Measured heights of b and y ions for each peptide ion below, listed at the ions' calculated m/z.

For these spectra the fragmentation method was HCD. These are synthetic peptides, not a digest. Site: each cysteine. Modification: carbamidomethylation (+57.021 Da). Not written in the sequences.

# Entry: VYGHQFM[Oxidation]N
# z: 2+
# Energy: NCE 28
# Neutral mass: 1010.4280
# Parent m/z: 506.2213
1) 133.06 [999] (y1)
2) 263.14 [220] (b2)
3) 280.10 [390] (y2)
4) 427.16 [150] (y3)
5) 585.28 [240] (b5)
6) 692.28 [120] (y5)
7) 732.35 [390] (b6)
8) 749.30 [779] (y6)
9) 879.38 [430] (b7)
10) 912.37 [619] (y7)

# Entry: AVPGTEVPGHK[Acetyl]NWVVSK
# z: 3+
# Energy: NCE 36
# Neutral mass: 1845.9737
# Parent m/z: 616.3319
1) 147.11 [320] (y1)
2) 171.11 [320] (b2)
3) 234.14 [869] (y2)
4) 333.21 [430] (y3)
5) 432.28 [120] (y4)
6) 520.29 [220] (y8++)
7) 548.80 [90] (y9++)
8) 597.32 [999] (y10++)
9) 618.36 [30] (y5)
10) 646.86 [210] (y11++)
11) 732.40 [250] (y6)
12) 761.90 [40] (y13++)
13) 790.41 [200] (y14++)
14) 902.51 [220] (y7)
15) 945.48 [40] (b10)
16) 1039.57 [40] (y8)
17) 1096.59 [110] (y9)
18) 1193.64 [949] (y10)
19) 1292.71 [40] (y11)

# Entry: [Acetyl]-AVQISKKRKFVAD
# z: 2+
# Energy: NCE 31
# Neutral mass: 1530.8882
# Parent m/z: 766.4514
1) 213.12 [819] (b2)
2) 341.18 [709] (b3)
3) 454.27 [190] (b4)
4) 539.82 [200] (y9++)
5) 541.35 [140] (b9++)
6) 579.31 [80] (y5)
7) 596.36 [320] (y10++)
8) 614.88 [390] (b10++)
9) 660.39 [260] (y11++)
10) 664.41 [949] (b11++)
11) 699.93 [869] (b12++)
12) 709.93 [430] (y12++)
13) 735.41 [290] (y6)
14) 797.49 [60] (b7)
15) 863.51 [330] (y7)
16) 991.60 [230] (y8)
17) 1078.64 [999] (y9)
18) 1081.68 [100] (b9)
19) 1191.72 [519] (y10)
20) 1319.78 [230] (y11)

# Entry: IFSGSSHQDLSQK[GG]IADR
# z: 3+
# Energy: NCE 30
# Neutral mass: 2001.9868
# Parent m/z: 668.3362
1) 175.12 [80] (y1)
2) 261.16 [140] (b2)
3) 290.15 [20] (y2)
4) 348.19 [20] (b3)
5) 358.71 [10] (y5++)
6) 361.18 [100] (y3)
7) 466.25 [20] (y7++)
8) 474.27 [120] (y4)
9) 712.87 [80] (y11++)
10) 716.40 [90] (y5)
11) 756.38 [50] (y12++)
12) 765.37 [20] (b13++)
13) 799.90 [40] (y13++)
14) 828.41 [140] (y14++)
15) 844.46 [60] (y6)
16) 871.92 [999] (y15++)
17) 931.50 [120] (y7)
18) 945.46 [410] (y16++)
19) 959.42 [50] (b9)
20) 1044.58 [50] (y8)
21) 1072.51 [10] (b10)
22) 1159.61 [80] (y9)
23) 1287.67 [60] (y10)

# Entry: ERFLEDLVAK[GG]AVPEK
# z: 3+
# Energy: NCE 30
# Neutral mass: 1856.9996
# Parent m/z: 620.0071
1) 147.11 [140] (y1)
2) 276.16 [50] (y2)
3) 286.15 [20] (b2)
4) 373.21 [999] (y3)
5) 393.23 [80] (y6++)
6) 395.69 [60] (b6++)
7) 428.75 [290] (y7++)
8) 452.23 [110] (b7++)
9) 472.28 [180] (y4)
10) 478.28 [90] (y8++)
11) 501.77 [20] (b8++)
12) 534.82 [30] (y9++)
13) 537.28 [20] (b9++)
14) 543.31 [250] (y5)
15) 546.30 [40] (b4)
16) 658.35 [50] (b10++)
17) 675.35 [70] (b5)
18) 693.87 [50] (b11++)
19) 743.41 [90] (b12++)
20) 785.45 [270] (y6)
21) 790.37 [659] (b6)
22) 856.49 [629] (y7)
23) 903.46 [789] (b7)
24) 955.56 [150] (y8)
25) 1002.53 [460] (b8)
26) 1073.56 [260] (b9)

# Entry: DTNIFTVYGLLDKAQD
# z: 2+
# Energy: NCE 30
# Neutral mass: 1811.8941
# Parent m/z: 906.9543
1) 217.08 [170] (b2)
2) 262.10 [180] (y2)
3) 331.12 [999] (b3)
4) 444.21 [619] (b4)
5) 461.24 [370] (y4)
6) 576.26 [380] (y5)
7) 591.28 [170] (b5)
8) 689.35 [280] (y6)
9) 692.33 [140] (b6)
10) 802.43 [90] (y7)
11) 859.45 [360] (y8)
12) 1022.52 [649] (y9)
13) 1121.58 [160] (y10)
14) 1222.63 [260] (y11)
15) 1369.70 [330] (y12)

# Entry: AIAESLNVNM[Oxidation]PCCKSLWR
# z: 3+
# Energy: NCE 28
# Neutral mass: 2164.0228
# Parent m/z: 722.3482
1) 175.12 [74] (y1)
2) 185.13 [680] (b2)
3) 256.17 [255] (b3)
4) 361.20 [64] (y2)
5) 385.21 [53] (b4)
6) 472.24 [42] (b5)
7) 474.28 [21] (y3)
8) 553.77 [149] (y8++)
9) 561.31 [96] (y4)
10) 627.28 [64] (y9++)
11) 684.30 [340] (y10++)
12) 689.41 [11] (y5)
13) 733.84 [223] (y11++)
14) 790.86 [563] (y12++)
15) 847.40 [266] (y13++)
16) 849.44 [21] (y6)
17) 890.92 [765] (y14++)
18) 955.44 [340] (y15++)
19) 990.96 [999] (y16++)
20) 1009.47 [21] (y7)
21) 1106.52 [393] (y8)
22) 1253.56 [42] (y9)
23) 1367.60 [53] (y10)

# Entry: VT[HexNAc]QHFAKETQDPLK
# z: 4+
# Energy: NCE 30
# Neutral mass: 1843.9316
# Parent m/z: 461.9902
1) 147.11 [320] (y1)
2) 260.20 [90] (y2)
3) 357.25 [999] (y3)
4) 438.57 [10] (y11+++)
5) 472.28 [60] (y4)
6) 479.76 [50] (y8++)
7) 588.82 [150] (y10++)
8) 600.34 [60] (y5)
9) 657.35 [519] (y11++)
10) 701.38 [210] (y6)
11) 721.38 [200] (y12++)
12) 830.43 [180] (y7)
13) 958.52 [90] (y8)
14) 1029.56 [110] (y9)
15) 1176.63 [110] (y10)
16) 1313.68 [10] (y11)

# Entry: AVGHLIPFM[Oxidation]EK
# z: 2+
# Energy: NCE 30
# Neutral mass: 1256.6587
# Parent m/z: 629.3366
1) 147.11 [130] (y1)
2) 171.11 [70] (b2)
3) 228.13 [10] (b3)
4) 276.16 [70] (y2)
5) 344.71 [10] (b7++)
6) 365.19 [340] (b4)
7) 423.19 [100] (y3)
8) 478.28 [440] (b5)
9) 491.76 [20] (b9++)
10) 515.77 [230] (y8++)
11) 544.28 [330] (y9++)
12) 570.26 [50] (y4)
13) 591.36 [450] (b6)
14) 593.82 [70] (y10++)
15) 667.31 [999] (y5)
16) 780.40 [470] (y6)
17) 835.48 [50] (b8)
18) 893.48 [340] (y7)
19) 982.52 [30] (b9)
20) 1030.54 [30] (y8)
21) 1087.56 [100] (y9)

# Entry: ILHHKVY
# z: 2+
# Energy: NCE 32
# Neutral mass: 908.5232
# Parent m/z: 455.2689
1) 182.08 [839] (y1)
2) 227.18 [220] (b2)
3) 251.15 [200] (b4++)
4) 281.15 [220] (y2)
5) 315.20 [300] (b5++)
6) 342.18 [999] (y5++)
7) 364.23 [490] (b3)
8) 364.73 [280] (b6++)
9) 398.73 [400] (y6++)
10) 409.24 [310] (y3)
11) 501.29 [170] (b4)
12) 546.30 [629] (y4)
13) 629.39 [230] (b5)
14) 683.36 [440] (y5)
15) 728.46 [80] (b6)
16) 796.45 [100] (y6)

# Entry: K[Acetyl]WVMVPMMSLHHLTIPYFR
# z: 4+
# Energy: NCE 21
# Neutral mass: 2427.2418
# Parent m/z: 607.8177
1) 291.66 [250] (y4++)
2) 348.20 [20] (y5++)
3) 357.19 [80] (b2)
4) 392.21 [150] (b6++)
5) 456.26 [140] (b3)
6) 485.25 [20] (y3)
7) 505.60 [30] (y12+++)
8) 523.26 [20] (b8++)
9) 523.79 [20] (y8++)
10) 544.95 [10] (b13+++)
11) 578.63 [150] (b14+++)
12) 581.63 [999] (y14+++)
13) 582.30 [869] (y4)
14) 587.30 [380] (b4)
15) 592.32 [60] (y9++)
16) 614.66 [30] (y15+++)
17) 616.32 [140] (b15+++)
18) 648.86 [80] (y10++)
19) 686.37 [460] (b5)
20) 691.36 [120] (y17+++)
21) 692.38 [230] (y11++)
22) 695.39 [30] (y5)
23) 757.90 [470] (y12++)
24) 760.37 [20] (b12++)
25) 783.42 [30] (b6)
26) 796.44 [60] (y6)
27) 823.42 [230] (y13++)
28) 867.44 [90] (b14++)
29) 871.95 [649] (y14++)
30) 914.46 [60] (b7)
31) 923.98 [60] (b15++)

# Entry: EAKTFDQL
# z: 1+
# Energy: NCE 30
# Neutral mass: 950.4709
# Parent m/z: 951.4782
1) 329.18 [410] (b3)
2) 430.23 [999] (b4)
3) 577.30 [549] (b5)
4) 623.30 [250] (y5)
5) 692.33 [839] (b6)
6) 751.40 [440] (y6)
7) 820.38 [400] (b7)

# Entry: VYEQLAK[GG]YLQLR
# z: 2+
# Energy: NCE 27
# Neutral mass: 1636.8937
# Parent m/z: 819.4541
1) 175.12 [170] (y1)
2) 263.14 [210] (b2)
3) 288.20 [200] (y2)
4) 392.18 [150] (b3)
5) 416.26 [300] (y3)
6) 467.78 [30] (y6++)
7) 520.24 [180] (b4)
8) 529.35 [290] (y4)
9) 559.84 [50] (y8++)
10) 623.87 [80] (y9++)
11) 633.32 [170] (b5)
12) 688.39 [280] (y10++)
13) 692.41 [549] (y5)
14) 704.36 [130] (b6)
15) 769.92 [190] (y11++)
16) 934.55 [579] (y6)
17) 946.50 [140] (b7)
18) 1005.58 [999] (y7)
19) 1109.56 [80] (b8)
20) 1118.67 [480] (y8)
21) 1222.65 [110] (b9)
22) 1246.73 [260] (y9)
23) 1350.71 [50] (b10)
24) 1375.77 [200] (y10)
25) 1463.79 [60] (b11)

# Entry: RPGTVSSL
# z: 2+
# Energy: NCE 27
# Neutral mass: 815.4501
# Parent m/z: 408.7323
1) 132.10 [809] (y1)
2) 219.13 [699] (y2)
3) 254.16 [80] (b2)
4) 299.67 [90] (b6++)
5) 306.17 [70] (y3)
6) 343.19 [80] (b7++)
7) 412.23 [320] (b4)
8) 511.30 [659] (b5)
9) 598.33 [869] (b6)
10) 685.36 [999] (b7)